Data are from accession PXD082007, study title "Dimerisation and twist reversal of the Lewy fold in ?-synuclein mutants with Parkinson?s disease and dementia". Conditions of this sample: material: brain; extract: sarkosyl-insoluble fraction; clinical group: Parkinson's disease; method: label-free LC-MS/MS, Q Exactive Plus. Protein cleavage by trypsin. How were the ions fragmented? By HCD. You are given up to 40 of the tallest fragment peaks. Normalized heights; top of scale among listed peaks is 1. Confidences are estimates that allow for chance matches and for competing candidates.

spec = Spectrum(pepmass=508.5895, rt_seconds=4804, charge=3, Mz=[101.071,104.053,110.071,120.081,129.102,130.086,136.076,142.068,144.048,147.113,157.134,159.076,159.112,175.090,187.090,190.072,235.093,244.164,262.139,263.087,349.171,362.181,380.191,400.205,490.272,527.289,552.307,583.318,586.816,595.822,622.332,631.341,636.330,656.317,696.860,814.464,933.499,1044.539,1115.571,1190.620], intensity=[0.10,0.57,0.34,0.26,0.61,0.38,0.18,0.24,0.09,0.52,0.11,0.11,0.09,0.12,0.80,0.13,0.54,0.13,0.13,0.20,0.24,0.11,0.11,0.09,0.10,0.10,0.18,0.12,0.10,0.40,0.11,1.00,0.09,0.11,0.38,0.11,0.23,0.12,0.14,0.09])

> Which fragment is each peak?
y1 +K = 147.11, y2 +D = 262.14, y3 +S = 349.17, y3^2 = 175.09, y8 = 933.50, y10^2 +GL = 552.31, y11^2 +S = 595.82, y12^2 +A = 631.34, y13^2 +M = 696.86, b2 +MM = 263.09, y1-18 = 129.10, y1-17 = 130.09, y11-18^2 = 586.82, y12-18^2 = 622.33, a2 = 235.09, internal-AS = 159.08, immonium M = 104.05

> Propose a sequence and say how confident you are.
MMASGLTERVVSDK - secure, 99%